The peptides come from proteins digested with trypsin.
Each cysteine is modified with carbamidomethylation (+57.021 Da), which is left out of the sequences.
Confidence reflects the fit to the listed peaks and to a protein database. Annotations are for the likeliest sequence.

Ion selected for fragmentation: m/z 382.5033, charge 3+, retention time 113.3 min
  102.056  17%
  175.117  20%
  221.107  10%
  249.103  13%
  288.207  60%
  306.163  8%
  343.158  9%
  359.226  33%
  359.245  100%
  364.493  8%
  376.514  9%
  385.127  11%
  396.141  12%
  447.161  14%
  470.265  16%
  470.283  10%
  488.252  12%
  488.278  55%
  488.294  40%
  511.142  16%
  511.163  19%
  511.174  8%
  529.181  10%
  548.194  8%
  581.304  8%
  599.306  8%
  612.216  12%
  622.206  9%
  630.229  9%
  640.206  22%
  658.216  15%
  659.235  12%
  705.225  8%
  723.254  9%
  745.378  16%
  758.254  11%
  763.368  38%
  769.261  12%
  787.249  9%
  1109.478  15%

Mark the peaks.
- y(1), 175.12
- y(2), 288.21
- y(3), 359.25
- y(4), 488.28
- b(4), 529.18
- b(5), 658.22
- b(6), 787.25
- y(4)-H2O, 470.27
- y(5)-H2O, 599.31
- b(2)-H2O, 249.10
- b(3)-H2O, 396.14
- b(4)-H2O, 511.16
- b(5)-H2O, 640.21
- b(6)-CH4SO, 723.25
- b(6)-H2O, 769.26
- b(6)-H2O(2+), 385.13
- a(1), 102.06
- a(5), 630.23

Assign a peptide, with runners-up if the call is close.
EHM(+15.99)DEEALR
Certainty: 99%

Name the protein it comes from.
DAN domain family member 5 (dand5, Q800X4), residues 74 to 82.

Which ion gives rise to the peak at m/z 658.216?
The ion observed at m/z 658.216 is b(5). It represents the first 5 residues (EHMDE), charge 1+.

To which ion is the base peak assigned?
m/z 359.245 is due to y(3), that is, the last 3 residues (ALR), charge 1+.

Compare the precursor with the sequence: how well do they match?
Theoretical m/z 382.5012; mass error +5.4 ppm.